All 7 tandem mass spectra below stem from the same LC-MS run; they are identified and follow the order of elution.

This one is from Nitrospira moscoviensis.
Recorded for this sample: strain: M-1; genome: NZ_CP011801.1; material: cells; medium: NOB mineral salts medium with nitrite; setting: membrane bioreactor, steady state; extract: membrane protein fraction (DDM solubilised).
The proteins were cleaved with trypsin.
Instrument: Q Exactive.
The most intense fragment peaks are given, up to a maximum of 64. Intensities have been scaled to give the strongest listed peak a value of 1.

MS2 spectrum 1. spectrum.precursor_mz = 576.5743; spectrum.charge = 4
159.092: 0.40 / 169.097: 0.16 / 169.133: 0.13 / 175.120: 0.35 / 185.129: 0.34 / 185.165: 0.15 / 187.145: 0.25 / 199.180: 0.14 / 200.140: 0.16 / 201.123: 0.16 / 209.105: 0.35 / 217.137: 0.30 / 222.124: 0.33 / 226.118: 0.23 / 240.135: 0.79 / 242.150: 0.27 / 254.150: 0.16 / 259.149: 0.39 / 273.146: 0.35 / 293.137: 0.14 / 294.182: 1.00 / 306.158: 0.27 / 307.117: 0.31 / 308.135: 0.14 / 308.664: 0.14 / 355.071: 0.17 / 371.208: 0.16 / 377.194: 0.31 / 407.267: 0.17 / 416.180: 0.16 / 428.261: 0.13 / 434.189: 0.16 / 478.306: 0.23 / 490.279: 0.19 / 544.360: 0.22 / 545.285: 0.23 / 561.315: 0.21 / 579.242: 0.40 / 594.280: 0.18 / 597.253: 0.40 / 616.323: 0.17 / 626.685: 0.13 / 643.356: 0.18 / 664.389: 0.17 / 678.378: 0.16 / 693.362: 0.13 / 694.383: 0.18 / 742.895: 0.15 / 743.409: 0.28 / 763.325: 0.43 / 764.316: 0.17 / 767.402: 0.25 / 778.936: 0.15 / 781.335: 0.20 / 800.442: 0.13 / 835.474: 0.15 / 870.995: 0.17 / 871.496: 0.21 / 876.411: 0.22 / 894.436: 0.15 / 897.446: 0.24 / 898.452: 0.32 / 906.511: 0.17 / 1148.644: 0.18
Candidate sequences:
  EKPAHALAVTHNKELWAIFK, 0.99
Mods: none
Precursor error: +4.1 ppm
Assigned peaks:
159.09 → imm(W)
169.10 → b3-H2O 2+
240.14 → b2-H2O
273.15 → b5-H2O 2+
294.18 → y2
306.16 → PAH internal
308.66 → b6-H2O 2+
371.21 → LWA internal
377.19 → PAHA internal
407.27 → y3
478.31 → y4
490.28 → PAHAL internal
545.29 → b5-H2O
561.32 → PAHALA internal
616.32 → b6-H2O
626.69 → y16 3+
643.36 → y10 2+
664.39 → y5
743.41 → y12 2+
778.94 → y13 2+
800.44 → b8-H2O
835.47 → y14 2+
871.00 → y15 2+
871.50 → y15 2+ M+1
906.51 → y7
1148.64 → y9

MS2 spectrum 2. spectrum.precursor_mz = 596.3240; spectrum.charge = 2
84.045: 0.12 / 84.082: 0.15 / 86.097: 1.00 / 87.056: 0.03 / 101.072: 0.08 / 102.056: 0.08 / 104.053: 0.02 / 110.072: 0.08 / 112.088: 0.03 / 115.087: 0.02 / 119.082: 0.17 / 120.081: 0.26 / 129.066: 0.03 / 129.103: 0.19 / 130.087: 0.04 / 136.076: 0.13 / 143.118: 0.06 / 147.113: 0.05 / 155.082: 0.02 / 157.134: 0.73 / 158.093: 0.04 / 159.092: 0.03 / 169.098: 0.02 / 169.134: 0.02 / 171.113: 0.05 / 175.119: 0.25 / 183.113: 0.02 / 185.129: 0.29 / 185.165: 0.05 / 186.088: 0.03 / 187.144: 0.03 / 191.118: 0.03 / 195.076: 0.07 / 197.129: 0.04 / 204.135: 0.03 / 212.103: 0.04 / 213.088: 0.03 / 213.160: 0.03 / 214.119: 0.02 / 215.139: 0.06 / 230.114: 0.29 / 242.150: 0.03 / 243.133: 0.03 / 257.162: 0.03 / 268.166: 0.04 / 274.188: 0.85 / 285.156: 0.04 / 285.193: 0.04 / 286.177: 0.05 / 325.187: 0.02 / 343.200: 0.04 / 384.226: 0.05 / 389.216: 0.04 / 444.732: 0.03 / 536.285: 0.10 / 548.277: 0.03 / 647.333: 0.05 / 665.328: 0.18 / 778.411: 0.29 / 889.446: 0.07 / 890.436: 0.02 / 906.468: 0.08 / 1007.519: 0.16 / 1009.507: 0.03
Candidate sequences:
  AITQLEFDVR, 0.99
Mods: none
Precursor error: +3.3 ppm
Assigned peaks:
84.05 → imm(E-H2O)
86.10 → imm(L/I)
101.07 → imm(Q)
102.06 → imm(E)
112.09 → imm(R-NH3)
120.08 → imm(F)
157.13 → a2
158.09 → y1-NH3
175.12 → y1
185.13 → b2
187.14 → IT-CO internal
197.13 → IT-H2O internal
212.10 → TQ-H2O internal
215.14 → IT internal
230.11 → TQ internal
242.15 → QL internal
243.13 → LE internal
257.16 → y2-NH3
268.17 → b3-H2O
274.19 → y2
286.18 → b3
325.19 → ITQ-H2O internal
343.20 → ITQ internal
389.22 → y3
444.73 → y7-H2O 2+
536.29 → y4
665.33 → y5
778.41 → y6
889.45 → y7-NH3
906.47 → y7
1007.52 → y8

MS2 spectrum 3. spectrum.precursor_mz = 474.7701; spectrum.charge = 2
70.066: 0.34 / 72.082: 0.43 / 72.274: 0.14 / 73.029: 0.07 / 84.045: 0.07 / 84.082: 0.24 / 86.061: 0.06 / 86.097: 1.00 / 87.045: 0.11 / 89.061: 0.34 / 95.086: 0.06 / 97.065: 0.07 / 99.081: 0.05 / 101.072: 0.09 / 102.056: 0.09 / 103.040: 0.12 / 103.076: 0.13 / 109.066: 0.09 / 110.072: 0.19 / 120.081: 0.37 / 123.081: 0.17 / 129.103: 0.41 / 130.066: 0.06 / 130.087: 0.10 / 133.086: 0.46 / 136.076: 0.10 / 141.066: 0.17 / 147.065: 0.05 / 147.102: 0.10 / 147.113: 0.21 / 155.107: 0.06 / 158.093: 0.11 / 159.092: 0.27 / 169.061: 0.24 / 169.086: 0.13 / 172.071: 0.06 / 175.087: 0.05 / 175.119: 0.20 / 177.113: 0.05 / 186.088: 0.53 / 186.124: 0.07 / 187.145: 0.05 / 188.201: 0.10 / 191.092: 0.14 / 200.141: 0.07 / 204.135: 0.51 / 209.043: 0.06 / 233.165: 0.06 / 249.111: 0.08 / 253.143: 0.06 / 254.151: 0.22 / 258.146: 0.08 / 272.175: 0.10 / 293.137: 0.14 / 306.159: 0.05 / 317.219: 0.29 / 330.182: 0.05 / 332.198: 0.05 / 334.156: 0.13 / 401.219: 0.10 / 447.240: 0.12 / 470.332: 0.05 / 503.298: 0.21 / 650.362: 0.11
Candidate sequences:
  ANLFWLGK, 0.99
Mods: none
Precursor error: +2.9 ppm
Assigned peaks:
84.08 → imm(K-NH3)
86.10 → imm(L/I)
120.08 → imm(F)
129.10 → y1-H2O
130.09 → y1-NH3
147.11 → y1
158.09 → a2
159.09 → imm(W)
169.06 → b2-NH3
186.09 → b2
186.12 → y2-H2O
204.14 → y2
317.22 → y3
447.24 → LFW internal
503.30 → y4
650.36 → y5

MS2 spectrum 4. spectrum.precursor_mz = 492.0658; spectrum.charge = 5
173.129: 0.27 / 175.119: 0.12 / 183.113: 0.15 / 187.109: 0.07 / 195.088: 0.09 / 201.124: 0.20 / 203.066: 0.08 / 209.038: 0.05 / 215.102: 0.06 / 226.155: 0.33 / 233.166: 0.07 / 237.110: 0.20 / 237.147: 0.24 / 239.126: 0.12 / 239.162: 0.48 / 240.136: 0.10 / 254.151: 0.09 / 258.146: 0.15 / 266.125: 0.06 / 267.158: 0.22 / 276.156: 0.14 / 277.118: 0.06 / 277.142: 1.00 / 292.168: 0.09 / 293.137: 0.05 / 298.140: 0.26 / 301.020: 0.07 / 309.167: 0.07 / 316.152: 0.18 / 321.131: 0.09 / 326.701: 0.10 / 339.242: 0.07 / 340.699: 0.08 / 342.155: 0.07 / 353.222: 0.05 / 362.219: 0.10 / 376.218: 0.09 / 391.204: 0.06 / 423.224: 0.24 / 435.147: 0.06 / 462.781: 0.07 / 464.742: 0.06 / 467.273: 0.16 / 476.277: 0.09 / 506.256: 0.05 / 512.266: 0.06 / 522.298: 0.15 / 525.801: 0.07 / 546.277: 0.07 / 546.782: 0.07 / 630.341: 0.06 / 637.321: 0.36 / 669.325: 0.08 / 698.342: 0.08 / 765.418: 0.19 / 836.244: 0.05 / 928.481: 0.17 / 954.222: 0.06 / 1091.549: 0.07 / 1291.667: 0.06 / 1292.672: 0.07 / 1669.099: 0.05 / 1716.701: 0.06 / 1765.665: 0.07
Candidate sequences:
  ISDPKIFGHAVTVYYKDVFEK, 0.99
Mods: none
Precursor error: +5.6 ppm
Assigned peaks:
173.13 → a2
183.11 → b2-H2O
201.12 → b2
258.15 → y2-H2O
266.13 → GHA internal
276.16 → y2
298.14 → b3-H2O
316.15 → b3
339.24 → PKI internal
342.16 → FGH internal
423.22 → y3
464.74 → y7 2+
522.30 → y4
546.28 → y8 2+
546.78 → y8 2+ M+1
637.32 → y5
765.42 → y6
928.48 → y7
1091.55 → y8
1291.67 → y10
1292.67 → y10 M+1

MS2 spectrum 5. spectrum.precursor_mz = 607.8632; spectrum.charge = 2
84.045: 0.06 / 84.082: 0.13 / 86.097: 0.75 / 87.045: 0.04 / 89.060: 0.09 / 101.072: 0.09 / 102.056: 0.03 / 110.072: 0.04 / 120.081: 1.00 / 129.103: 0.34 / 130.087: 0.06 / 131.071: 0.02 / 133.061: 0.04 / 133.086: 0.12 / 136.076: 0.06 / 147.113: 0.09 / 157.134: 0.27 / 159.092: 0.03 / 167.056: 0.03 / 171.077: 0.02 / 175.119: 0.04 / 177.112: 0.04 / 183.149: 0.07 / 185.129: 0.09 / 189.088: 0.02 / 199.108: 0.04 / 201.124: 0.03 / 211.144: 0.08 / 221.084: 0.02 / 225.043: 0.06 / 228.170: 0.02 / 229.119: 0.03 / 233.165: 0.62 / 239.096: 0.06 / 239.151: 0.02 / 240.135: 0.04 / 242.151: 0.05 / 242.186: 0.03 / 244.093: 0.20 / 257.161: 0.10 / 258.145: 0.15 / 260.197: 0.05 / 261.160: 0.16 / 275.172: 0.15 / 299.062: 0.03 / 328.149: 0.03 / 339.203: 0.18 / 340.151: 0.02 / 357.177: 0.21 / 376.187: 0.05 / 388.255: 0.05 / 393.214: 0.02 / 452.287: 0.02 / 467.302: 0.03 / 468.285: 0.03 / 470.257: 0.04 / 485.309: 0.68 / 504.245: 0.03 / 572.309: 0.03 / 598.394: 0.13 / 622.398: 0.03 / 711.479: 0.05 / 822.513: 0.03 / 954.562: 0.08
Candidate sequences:
  FLDQLLPLQK, 0.99
Mods: none
Precursor error: +3.9 ppm
Assigned peaks:
84.05 → imm(Q-NH3)
84.08 → imm(K-NH3)
86.10 → imm(L/I)
101.07 → imm(Q)
120.08 → imm(F)
129.10 → y1-H2O
130.09 → y1-NH3
147.11 → y1
183.15 → LP-CO internal
201.12 → LD-CO internal
211.14 → LP internal
229.12 → LD internal
233.17 → a2
242.15 → QL internal
244.09 → DQ internal
257.16 → y2-H2O
258.15 → y2-NH3
261.16 → b2
275.17 → y2
339.20 → PLQ internal
357.18 → LDQ internal
376.19 → b3
388.26 → y3
452.29 → QLLP internal
467.30 → y4-H2O
468.29 → y4-NH3
485.31 → y4
504.25 → b4
598.39 → y5
711.48 → y6
822.51 → y7-NH3
954.56 → y8

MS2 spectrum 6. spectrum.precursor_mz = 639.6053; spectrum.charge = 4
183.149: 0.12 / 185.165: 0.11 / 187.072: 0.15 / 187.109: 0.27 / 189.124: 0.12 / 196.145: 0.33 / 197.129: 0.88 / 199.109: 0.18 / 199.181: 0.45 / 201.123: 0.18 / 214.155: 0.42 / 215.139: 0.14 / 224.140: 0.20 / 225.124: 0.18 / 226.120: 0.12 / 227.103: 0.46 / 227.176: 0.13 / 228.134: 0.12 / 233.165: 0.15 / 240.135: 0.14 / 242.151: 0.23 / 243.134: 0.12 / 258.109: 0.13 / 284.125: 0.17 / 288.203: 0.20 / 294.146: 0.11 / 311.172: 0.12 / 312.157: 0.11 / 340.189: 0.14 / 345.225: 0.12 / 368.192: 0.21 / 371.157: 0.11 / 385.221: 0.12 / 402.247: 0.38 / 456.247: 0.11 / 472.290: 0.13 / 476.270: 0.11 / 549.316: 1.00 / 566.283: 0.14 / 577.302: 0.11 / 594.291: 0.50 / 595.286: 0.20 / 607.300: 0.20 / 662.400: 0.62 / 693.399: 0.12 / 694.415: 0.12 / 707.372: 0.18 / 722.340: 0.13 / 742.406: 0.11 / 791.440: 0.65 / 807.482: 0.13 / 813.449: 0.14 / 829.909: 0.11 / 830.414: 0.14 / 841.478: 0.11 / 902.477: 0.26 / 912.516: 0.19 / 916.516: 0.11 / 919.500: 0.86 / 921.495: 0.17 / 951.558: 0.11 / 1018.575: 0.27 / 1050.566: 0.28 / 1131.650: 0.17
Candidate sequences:
  QLSGPELADKEKQLVQELFNLR, 0.90
Mods: none
Precursor error: +6.5 ppm
Assigned peaks:
187.07 → AD internal
199.11 → PE-CO internal
201.12 → LS internal
214.16 → a2
215.14 → EL-CO internal
224.14 → b2-H2O
225.12 → b2-NH3
227.10 → PE internal
228.13 → VQ internal
242.15 → b2
243.13 → EL internal
258.11 → QE internal
284.13 → GPE internal
288.20 → y2
311.17 → b3-H2O
312.16 → b3-NH3
340.19 → PEL internal
368.19 → b4-H2O
371.16 → SGPE internal
385.22 → y3-NH3
402.25 → y3
549.32 → y4
594.29 → b6-H2O
662.40 → y5
694.42 → y11 2+
707.37 → b7-H2O
791.44 → y6
902.48 → y7-NH3
919.50 → y7
1018.58 → y8
1131.65 → y9

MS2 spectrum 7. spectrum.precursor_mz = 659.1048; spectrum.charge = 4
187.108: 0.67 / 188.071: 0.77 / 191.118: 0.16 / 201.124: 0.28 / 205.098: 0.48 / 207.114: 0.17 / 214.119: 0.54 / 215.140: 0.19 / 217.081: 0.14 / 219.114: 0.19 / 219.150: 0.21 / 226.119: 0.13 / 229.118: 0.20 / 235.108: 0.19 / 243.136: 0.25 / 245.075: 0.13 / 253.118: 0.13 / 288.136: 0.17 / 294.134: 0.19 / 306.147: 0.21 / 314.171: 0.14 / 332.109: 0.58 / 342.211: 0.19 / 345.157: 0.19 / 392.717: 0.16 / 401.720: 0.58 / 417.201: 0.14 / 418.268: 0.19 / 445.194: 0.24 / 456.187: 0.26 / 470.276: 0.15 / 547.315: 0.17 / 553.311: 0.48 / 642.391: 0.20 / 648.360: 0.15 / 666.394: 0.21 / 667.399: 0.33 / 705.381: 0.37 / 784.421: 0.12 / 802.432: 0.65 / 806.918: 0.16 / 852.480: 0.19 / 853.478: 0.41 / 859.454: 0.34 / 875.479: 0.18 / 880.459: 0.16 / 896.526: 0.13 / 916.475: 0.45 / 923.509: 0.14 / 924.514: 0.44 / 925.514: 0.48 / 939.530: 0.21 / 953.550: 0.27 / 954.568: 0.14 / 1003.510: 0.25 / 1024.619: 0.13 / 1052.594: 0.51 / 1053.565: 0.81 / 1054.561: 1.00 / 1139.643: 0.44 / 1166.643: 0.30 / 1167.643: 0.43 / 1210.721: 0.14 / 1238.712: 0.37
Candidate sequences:
  SVIEALRLAEGVFASSSGGPGTEATVK, 0.90
Mods: none
Precursor error: +7.3 ppm
Assigned peaks:
187.11 → b2
201.12 → y4-NH3 2+
288.14 → FAS-H2O internal
306.15 → FAS internal
314.17 → IEA internal
392.72 → y8-H2O 2+
401.72 → y8 2+
418.27 → y4
470.28 → EALR internal
547.32 → y5
648.36 → y6
705.38 → y7
784.42 → y8-H2O
802.43 → y8
859.45 → y9
916.48 → y10
1003.51 → y11
1139.64 → b11
1210.72 → a12
1238.71 → b12